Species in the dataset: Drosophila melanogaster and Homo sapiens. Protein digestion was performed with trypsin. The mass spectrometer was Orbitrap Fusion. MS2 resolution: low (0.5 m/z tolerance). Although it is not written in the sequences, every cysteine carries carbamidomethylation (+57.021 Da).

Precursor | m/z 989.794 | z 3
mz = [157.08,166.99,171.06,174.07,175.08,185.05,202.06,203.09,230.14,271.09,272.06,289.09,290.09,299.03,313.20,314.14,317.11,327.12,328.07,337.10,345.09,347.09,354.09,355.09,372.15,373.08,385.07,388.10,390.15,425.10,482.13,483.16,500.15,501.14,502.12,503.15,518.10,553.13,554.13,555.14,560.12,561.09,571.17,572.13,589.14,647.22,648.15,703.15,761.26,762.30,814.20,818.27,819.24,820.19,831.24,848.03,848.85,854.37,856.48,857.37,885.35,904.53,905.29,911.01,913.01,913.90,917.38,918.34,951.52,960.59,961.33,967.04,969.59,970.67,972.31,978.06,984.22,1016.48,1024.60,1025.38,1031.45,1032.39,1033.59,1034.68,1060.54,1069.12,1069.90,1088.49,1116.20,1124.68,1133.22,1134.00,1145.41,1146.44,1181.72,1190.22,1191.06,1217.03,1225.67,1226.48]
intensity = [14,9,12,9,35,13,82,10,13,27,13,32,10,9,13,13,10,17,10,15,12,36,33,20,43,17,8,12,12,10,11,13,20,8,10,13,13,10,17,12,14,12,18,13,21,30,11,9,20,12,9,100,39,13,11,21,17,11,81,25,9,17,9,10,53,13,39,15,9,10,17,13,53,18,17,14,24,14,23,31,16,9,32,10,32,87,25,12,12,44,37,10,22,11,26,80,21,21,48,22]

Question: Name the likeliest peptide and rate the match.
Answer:
- SNSTQANQAQLLHNGGGGSGGNVGNSGGVGDR (high)

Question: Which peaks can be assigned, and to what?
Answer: 157.08 [y1-H2O] | 174.07 [a2 or y3(2+)] | 175.08 [y1] | 185.05 [b2-NH3] | 202.06 [b2] | 271.09 [b3-H2O] | 289.09 [b3] | 290.09 [y2] | 347.09 [y3] | 390.15 [b4] | 500.15 [b5-H2O] | 503.15 [y5] | 518.10 [b5] | 560.12 [y6] | 589.14 [b6] | 647.22 [y7] | 648.15 [y7+i] | 703.15 [b7] | 761.26 [y8] | 762.30 [y8+i] | 818.27 [y9] | 819.24 [y9+i] | 831.24 [b8] | 856.48 [y20(2+)] | 885.35 [b9-NH3] | 913.01 [y21(2+)] | 917.38 [y10] | 918.34 [y10+i] | 969.59 [y22(2+)] | 1031.45 [y11] | 1032.39 [y11+i] | 1033.59 [y23(2+)] | 1069.12 [y24(2+)] | 1088.49 [y12] | 1133.22 [y25(2+)] | 1145.41 [y13] | 1146.44 [y13+i] | 1190.22 [y26(2+)] | 1225.67 [y27(2+)]

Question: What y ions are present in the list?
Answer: y1, y2, y3, y5, y6, y7, y8, y9, y10, y11, y12, y13, y20, y21, y22, y23, y24, y25, y26 and y27.

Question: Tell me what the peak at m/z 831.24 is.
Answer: m/z 831.24, ion b8, the first 8 residues (SNSTQANQ), charge 1+.

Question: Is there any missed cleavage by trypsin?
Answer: There are none.